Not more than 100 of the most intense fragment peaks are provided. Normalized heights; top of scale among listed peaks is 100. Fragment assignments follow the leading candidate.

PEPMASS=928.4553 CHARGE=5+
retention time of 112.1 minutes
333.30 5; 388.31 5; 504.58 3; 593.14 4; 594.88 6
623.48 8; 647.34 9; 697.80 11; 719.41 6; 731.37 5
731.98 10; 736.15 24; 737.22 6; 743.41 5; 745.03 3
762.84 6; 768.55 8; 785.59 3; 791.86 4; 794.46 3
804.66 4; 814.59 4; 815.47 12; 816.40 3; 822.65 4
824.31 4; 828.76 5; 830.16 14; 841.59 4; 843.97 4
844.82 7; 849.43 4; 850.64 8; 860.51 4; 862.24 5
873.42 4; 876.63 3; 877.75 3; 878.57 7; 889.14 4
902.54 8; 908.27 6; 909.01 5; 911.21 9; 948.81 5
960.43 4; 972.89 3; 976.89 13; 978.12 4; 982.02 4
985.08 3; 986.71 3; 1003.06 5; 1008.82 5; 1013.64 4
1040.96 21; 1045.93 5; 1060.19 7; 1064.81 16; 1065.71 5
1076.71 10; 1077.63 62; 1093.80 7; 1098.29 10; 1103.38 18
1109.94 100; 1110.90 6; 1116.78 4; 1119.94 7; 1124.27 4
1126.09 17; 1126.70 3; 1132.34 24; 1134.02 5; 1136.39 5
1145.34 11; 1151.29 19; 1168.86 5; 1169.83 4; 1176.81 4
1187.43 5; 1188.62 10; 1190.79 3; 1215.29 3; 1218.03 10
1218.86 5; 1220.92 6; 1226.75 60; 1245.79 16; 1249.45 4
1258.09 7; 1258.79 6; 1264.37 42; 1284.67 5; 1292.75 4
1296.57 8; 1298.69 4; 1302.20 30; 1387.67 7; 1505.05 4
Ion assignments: y(3) at 333.30, y(6) at 736.15, y(6) isotope at 737.22, b(21)+++ at 830.16, y(7) at 849.43, b(27)+++ at 1064.81, y(19)++ at 1076.71, b(28)+++ at 1098.29, b(30)+++ or b(19)++ at 1151.29, y(10) at 1188.62, y(22)++ at 1218.03, y(11) at 1245.79, b(33)+++ at 1264.37, b(22)++ at 1292.75
Best hit: AKELKEEHGYFEPQQFENPANPEVHELTTGPELLQQFEGK (0.90)
Modifications: none
Formula: C208H309N53O68
Intensity explained: 20%
Bond coverage: 10 of 39
Protein: Cysteine synthase (cysK, P63870)
Location: 131-170
Measured neutral mass: 4637.240 Da

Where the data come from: Organism: Staphylococcus aureus subsp. aureus str. Newman. Cleavage enzyme: trypsin. MS/MS fragmentation: CID. Low-resolution MS/MS; allow 0.5 m/z on fragment masses.